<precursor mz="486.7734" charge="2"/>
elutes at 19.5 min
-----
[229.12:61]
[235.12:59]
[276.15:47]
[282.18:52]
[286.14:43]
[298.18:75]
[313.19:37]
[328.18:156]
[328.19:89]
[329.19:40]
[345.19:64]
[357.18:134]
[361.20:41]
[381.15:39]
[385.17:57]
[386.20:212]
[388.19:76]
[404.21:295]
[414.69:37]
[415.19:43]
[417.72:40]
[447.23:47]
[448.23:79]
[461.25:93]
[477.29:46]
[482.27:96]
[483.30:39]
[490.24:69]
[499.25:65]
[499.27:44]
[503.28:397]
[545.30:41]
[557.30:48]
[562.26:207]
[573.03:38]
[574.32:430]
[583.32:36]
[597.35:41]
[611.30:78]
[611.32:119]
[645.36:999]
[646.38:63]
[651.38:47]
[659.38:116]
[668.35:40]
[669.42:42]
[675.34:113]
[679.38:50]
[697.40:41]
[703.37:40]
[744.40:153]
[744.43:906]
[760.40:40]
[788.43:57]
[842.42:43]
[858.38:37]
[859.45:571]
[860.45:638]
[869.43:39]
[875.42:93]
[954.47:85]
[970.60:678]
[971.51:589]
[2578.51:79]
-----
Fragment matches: b2 229.12 | y2 276.15 | b3 328.19 | int(VQE) 357.18 | y3-H2O 386.20 | y3 404.21 | y4 503.28 | y5-NH3 557.30 | y5 574.32 | y6 645.36 | b7-H2O 679.38 | b7 697.40 | y7 744.43 | y8-NH3 842.42 | y8 859.45
ID: IDVAAVQEK - near certain
Precursor mass error: +3.6 ppm; Explained intensity: 47%; Backbone bonds with an ion: 7 of 8; Neutral mass: 971.532 Da; Residues whose order the peaks leave open: E8-K9
Likely co-fragmented peptide: ADLLDGTNR [z=2] - y4 447.23 | y5 562.26 | y6 675.34 | y7 788.43

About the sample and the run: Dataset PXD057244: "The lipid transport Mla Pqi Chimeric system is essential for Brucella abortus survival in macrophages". Sample source (organism): Brucella abortus. Digestion enzyme: trypsin. Measured on timsTOF Pro.